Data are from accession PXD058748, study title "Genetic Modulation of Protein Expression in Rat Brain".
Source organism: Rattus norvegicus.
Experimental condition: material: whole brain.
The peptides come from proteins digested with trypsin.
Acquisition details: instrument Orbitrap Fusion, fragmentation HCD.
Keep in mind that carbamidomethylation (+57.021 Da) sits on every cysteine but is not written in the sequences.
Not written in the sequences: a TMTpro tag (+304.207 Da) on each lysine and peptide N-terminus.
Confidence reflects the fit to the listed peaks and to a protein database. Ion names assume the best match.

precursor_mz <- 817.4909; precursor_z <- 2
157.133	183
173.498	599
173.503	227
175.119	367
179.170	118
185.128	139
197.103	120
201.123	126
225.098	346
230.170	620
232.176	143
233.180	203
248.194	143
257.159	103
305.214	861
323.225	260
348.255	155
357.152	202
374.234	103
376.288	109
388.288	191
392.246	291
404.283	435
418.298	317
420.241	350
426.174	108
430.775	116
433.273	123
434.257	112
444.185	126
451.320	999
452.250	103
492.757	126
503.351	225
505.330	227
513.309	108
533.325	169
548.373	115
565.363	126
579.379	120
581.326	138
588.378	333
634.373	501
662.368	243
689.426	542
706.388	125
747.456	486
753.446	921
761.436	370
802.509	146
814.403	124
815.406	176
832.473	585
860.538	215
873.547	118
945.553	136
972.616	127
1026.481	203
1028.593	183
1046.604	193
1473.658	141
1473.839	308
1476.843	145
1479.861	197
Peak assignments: 451.320 y(1); 588.378 y(2); 689.426 y(3); 802.509 y(4); 873.547 y(5); 972.616 y(6); 420.241 b(1); 533.325 b(2); 662.368 b(3); 761.436 b(4); 832.473 b(5); 945.553 b(6); 1046.604 b(7); 1028.593 b(7)-H2O; 392.246 a(1); 505.330 a(2); 634.373 a(3); 305.214 cleaved tag
Proposed peptides:
* DLEVALTHK: 0.99
Mods: only the fixed ones | Monoisotopic mass: 1632.9696 Da | Share of listed intensity explained: 39% | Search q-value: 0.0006 | Source protein: MIA SH3 domain ER export factor 3 (Mia3, A0ABK0LMS4) | Precursor neutral mass: 1632.967 Da